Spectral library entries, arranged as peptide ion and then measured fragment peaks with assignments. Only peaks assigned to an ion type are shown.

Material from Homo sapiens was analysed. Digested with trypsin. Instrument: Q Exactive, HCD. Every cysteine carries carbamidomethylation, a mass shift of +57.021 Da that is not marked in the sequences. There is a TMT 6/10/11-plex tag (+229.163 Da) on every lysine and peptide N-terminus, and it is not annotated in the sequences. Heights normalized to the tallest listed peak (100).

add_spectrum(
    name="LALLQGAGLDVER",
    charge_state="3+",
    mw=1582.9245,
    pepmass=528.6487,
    ions=[(414.291, 100, "b2"), (640.460, 49, "b4"), (816.422, 44, "y8"), (403.230, 41, "y3"), (688.363, 38, "y6"), (175.119, 32, "y1"), (518.257, 31, "y4"), (343.254, 29, "b1"), (499.380, 18, "a3"), (230.170, 15, "whole tag"), (927.454, 12, "y9-NH3"), (386.297, 11, "a2"), (759.400, 11, "y7"), (286.140, 11, "int. GLD"), (315.260, 9, "a1"), (631.342, 8, "y5"), (186.088, 8, "int. QG"), (287.134, 7, "y2-NH3"), (158.092, 7, "y1-NH3"), (143.118, 7, "int. GL-CO"), (612.466, 6, "a4"), (768.519, 6, "b5"), (825.542, 6, "b6"), (187.108, 5, "int. DV-CO"), (171.113, 5, "int. GL"), (229.118, 5, "int. LD"), (304.162, 4, "y2"), (501.229, 4, "y4-NH3"), (463.737, 4, "y9-H2O++"), (386.204, 4, "y3-NH3"), (242.150, 4, "int. LQ"), (215.103, 4, "int. DV"), (799.398, 3, "y8-NH3"), (808.513, 3, "b6-NH3")]
)
How sure: high, 99%

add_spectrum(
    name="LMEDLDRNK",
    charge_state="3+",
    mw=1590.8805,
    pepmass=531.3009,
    ions=[(230.170, 100, "whole tag"), (718.363, 83, "b4"), (437.769, 56, "y5++"), (323.713, 40, "y3++"), (343.254, 29, "b1"), (490.320, 28, "y2"), (376.276, 23, "y1"), (474.295, 20, "b2"), (315.259, 18, "a1"), (603.337, 17, "b3"), (946.476, 16, "b6"), (625.325, 12, "y8++"), (744.419, 11, "y4-NH3"), (629.393, 11, "y3-NH3"), (315.200, 10, "y3-NH3++"), (831.447, 10, "b5"), (495.281, 6, "y6++"), (381.227, 6, "y4++"), (429.257, 5, "y5-NH3++"), (473.293, 5, "y2-NH3"), (551.791, 5, "b7++"), (376.117, 5, "int. MED")]
)
How sure: high, 99%

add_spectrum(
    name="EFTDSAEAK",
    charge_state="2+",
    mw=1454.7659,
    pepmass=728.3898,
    ions=[(230.170, 100, "whole tag"), (722.355, 53, "b4"), (359.212, 49, "b1"), (376.275, 43, "y1"), (447.312, 42, "y2"), (331.218, 34, "a1"), (734.427, 32, "y5"), (1009.467, 31, "b7"), (809.385, 22, "b5"), (478.284, 19, "a2"), (1097.564, 17, "y8"), (576.355, 16, "y3"), (880.425, 16, "b6"), (719.386, 15, "p-H2O++"), (506.282, 15, "b2"), (950.497, 14, "y7"), (647.392, 12, "y4"), (849.451, 12, "y6"), (1080.503, 12, "b8"), (981.475, 5, "a7"), (716.418, 4, "y5-H2O")]
)
How sure: high, 99%

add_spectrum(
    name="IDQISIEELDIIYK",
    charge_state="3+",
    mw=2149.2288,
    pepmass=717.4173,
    ions=[(539.340, 100, "y2"), (376.276, 55, "y1"), (786.457, 50, "b5"), (652.424, 46, "y3"), (586.341, 42, "b3"), (768.447, 41, "b5-H2O"), (699.425, 37, "b4"), (230.171, 29, "whole tag"), (1028.585, 26, "b7"), (899.543, 25, "b6"), (458.282, 24, "b2"), (1157.626, 20, "b8"), (1385.739, 18, "b10"), (881.532, 16, "b6-H2O"), (880.537, 13, "y5"), (259.093, 13, "int. EE"), (765.508, 13, "y4"), (201.124, 11, "int. IS"), (671.430, 11, "a4"), (241.082, 8, "int. EE-H2O"), (343.255, 7, "b1"), (243.134, 7, "int. IE"), (229.119, 7, "int. LD"), (173.129, 6, "int. IS-CO"), (871.548, 6, "a6"), (372.177, 6, "int. IEE"), (225.124, 5, "int. IE-H2O"), (354.167, 5, "int. IEE-H2O"), (330.166, 4, "int. SIE"), (215.140, 4, "int. IE-CO"), (315.260, 4, "a1")]
)
How sure: high, 99%

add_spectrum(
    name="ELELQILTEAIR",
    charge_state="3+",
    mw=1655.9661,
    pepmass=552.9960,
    ions=[(601.339, 100, "b3"), (589.331, 48, "y5"), (702.414, 40, "y6"), (842.482, 39, "b5"), (714.424, 31, "b4"), (815.498, 26, "y7"), (472.296, 24, "b2"), (359.213, 18, "b1"), (359.240, 17, "y3"), (175.119, 16, "y1"), (573.345, 14, "a3"), (488.283, 11, "y4"), (302.135, 8, "int. TEA"), (231.098, 7, "int. TE"), (814.485, 7, "a5"), (271.176, 7, "y2-NH3"), (230.170, 6, "whole tag"), (684.403, 6, "y6-H2O"), (242.150, 5, "int. LQ"), (686.427, 5, "a4"), (444.302, 5, "a2"), (955.568, 5, "b6"), (197.129, 4, "int. LT-H2O"), (158.092, 4, "y1-NH3"), (415.218, 4, "int. LTEA"), (288.203, 4, "y2"), (215.139, 4, "int. LT"), (331.218, 4, "a1"), (342.214, 3, "y3-NH3")]
)
How sure: high, 99%